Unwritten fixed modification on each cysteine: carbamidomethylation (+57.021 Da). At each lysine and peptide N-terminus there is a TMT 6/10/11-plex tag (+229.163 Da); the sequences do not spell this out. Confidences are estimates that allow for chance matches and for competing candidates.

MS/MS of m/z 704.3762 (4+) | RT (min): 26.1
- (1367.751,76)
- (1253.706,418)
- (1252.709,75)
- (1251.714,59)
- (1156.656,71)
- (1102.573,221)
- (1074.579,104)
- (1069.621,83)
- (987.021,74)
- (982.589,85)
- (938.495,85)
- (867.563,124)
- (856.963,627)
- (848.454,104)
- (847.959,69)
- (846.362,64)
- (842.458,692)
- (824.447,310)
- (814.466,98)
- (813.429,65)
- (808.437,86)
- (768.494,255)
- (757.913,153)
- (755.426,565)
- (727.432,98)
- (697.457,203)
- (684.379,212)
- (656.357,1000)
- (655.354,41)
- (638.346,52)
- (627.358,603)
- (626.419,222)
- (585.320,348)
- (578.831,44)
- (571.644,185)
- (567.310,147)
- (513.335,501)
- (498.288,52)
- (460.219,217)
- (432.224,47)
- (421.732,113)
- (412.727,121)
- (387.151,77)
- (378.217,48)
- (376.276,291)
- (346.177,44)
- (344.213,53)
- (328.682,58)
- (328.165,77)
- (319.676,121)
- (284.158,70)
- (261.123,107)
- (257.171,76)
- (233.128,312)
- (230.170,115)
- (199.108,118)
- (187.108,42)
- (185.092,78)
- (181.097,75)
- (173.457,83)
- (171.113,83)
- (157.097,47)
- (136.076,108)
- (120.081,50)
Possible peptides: {"GGPGSAVSPYPTFNPSSDVAALHK": "high, 99%"}
Modifications: only the fixed ones | Elemental formula: C121[13C]8H198N30[15N]2O38 | Mass error: +0.1 ppm | Explained intensity: 91% | Bonds covered: 21 of 23 | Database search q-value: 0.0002 | Protein match: Annexin A1 (ANXA1, P04083) | Organism: Homo sapiens | Measured neutral mass: 2813.476 Da
Assigned peaks: imm(F) 120.081; imm(Y) 136.076; SP-CO internal 157.097; AV internal 171.113; PT-H2O internal 181.097; SP internal 185.092; VS internal 187.108; PT internal 199.108; intact tag 230.170; PY-CO internal 233.128; y2^2+ 257.171; PY internal 261.123; PTF-H2O internal 328.165; b2 344.213; PTF internal 346.177; y1 376.276; PSSD internal 387.151; PTFN internal 460.219; b4 498.288; y2 513.335; b5-H2O 567.310; y14^3+ 571.644; y9^2+ 578.831; b5 585.320; y3 626.419; y10^2+ 627.358; b6-H2O 638.346; b6 656.357; y11^2+ 684.379; y4 697.457; a7 727.432; b7 755.426; y12^2+ 757.913; y5 768.494; y13^2+ 808.437; a8 814.466; b8-H2O 824.447; b8 842.458; y14-H2O^2+ 847.959; y14-NH3^2+ 848.454; y14^2+ 856.963; y6 867.563; y15^2+ 938.495; y7 982.589; y16^2+ 987.021; y8 1069.621; a10 1074.579; b10 1102.573; y9 1156.656; y10 1253.706; y11 1367.751

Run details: The analysed material came from Homo sapiens. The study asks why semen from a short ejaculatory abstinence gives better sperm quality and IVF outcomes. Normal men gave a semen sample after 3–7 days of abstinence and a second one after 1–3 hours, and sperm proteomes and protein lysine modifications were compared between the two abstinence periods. Cleavage enzyme: trypsin. Precursors were fragmented using HCD; instrument: Orbitrap Fusion.